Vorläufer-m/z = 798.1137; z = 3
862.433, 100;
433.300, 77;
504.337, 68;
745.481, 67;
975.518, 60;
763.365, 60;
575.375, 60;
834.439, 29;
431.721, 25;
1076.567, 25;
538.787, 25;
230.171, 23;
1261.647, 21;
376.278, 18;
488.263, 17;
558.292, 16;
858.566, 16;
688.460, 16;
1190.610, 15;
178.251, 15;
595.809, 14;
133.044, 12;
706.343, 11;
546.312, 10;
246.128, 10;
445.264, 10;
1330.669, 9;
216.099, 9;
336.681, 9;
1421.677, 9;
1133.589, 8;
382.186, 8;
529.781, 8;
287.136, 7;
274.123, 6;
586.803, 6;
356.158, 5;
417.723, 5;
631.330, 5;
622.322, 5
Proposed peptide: (tmt)-SGATC(cam)GVLTGGAC(cam)LIGLAAGK(tmt)
Estimated probability: 99%
Theoretical neutral mass: 2391.3020 Da
Mass error: +7.2 ppm
Matched intensity: 81%
Bonds covered: 18 of 20
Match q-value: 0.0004
Observed mass: 2391.319 Da
Matched peaks:
862.433, 100 [b7];
433.300, 77 [y2];
504.337, 68 [y3];
745.481, 67 [y6];
975.518, 60 [b8];
763.365, 60 [b6];
575.375, 60 [y4];
834.439, 29 [a7];
431.721, 25 [?];
1076.567, 25 [b9];
538.787, 25 [?];
230.171, 23 [tag ion];
1261.647, 21 [b12];
376.278, 18 [y1];
488.263, 17 [?];
558.292, 16 [?];
858.566, 16 [y7];
688.460, 16 [y5];
1190.610, 15 [b11];
178.251, 15 [?];
595.809, 14 [?];
133.044, 12 [C(cam) immonium];
706.343, 11 [b5];
546.312, 10 [b4];
246.128, 10 [int(C(cam)L-CO)];
445.264, 10 [b3];
1330.669, 9 [?];
216.099, 9 [int(TGG)];
336.681, 9 [?];
1421.677, 9 [b13];
1133.589, 8 [b10];
382.186, 8 [?];
529.781, 8 [?];
287.136, 7 [int(TGGA)];
274.123, 6 [int(C(cam)L)];
586.803, 6 [?];
356.158, 5 [?];
417.723, 5 [?];
631.330, 5 [?];
622.322, 5 [?]

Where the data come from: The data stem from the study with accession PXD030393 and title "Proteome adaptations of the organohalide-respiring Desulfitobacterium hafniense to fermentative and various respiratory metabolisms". Sampled organism(s): Desulfitobacterium hafniense DCB-2. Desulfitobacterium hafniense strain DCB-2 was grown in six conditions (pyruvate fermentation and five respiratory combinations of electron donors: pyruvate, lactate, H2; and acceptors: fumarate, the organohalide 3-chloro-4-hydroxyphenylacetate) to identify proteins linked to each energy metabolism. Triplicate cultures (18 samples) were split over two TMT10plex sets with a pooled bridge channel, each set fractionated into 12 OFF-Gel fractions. Experimental condition: strain: DCB-2; material: cells; extract: OFF-Gel peptide fraction; fraction: 12. Proteolysis was carried out with trypsin. The spectra come from Orbitrap Fusion Lumos, and fragmentation was by HCD.